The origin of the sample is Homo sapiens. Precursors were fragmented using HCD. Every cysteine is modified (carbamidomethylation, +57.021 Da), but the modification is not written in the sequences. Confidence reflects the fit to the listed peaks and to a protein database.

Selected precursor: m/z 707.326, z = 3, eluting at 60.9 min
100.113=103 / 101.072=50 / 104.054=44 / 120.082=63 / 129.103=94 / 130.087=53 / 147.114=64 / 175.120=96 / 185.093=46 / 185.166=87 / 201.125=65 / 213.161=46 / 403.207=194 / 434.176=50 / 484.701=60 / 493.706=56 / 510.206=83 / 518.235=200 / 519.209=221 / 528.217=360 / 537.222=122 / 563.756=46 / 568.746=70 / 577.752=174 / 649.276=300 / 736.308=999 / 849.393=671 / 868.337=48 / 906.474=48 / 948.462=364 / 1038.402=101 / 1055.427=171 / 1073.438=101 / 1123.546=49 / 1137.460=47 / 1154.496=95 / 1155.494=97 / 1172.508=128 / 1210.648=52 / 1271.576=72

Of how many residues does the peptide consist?
Residues: 19.

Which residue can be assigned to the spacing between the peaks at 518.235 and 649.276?
The gap amounts to 131.041; the matching residue is methionine (M) at residue mass 131.040.

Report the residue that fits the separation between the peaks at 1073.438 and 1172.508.
Peak-to-peak difference 99.070; matches valine (V), residue mass 99.068.

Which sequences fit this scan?
QMQSHASDTSVVLSMDNNR
Probability: 99%

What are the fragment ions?
a1 101.072; Imm-M 104.054; y1 175.120; internal VL-CO 185.166; internal LS 201.125; internal VL 213.161; y3 403.207; b8-H2O++ 434.176; b9-H2O++ 484.701; b9++ 493.706; y4 518.235; b10-H2O++ 528.217; b10++ 537.222; b11-H2O++ 577.752; y5 649.276; y6 736.308; y7 849.393; b8-NH3 868.337; y8 948.462; b10-H2O 1055.427; b10 1073.438; b11-H2O 1154.496; b11-H2O isotope 1155.494; b11 1172.508; b12 1271.576

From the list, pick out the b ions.
b9, b10, b11 and b12.

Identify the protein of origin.
Keratin, type II cytoskeletal 2 oral (KRT76, Q01546), residues 328 to 346.

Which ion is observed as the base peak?
What appears at m/z 736.308 is y6, namely the last 6 residues (SMDNNR), charge 1+.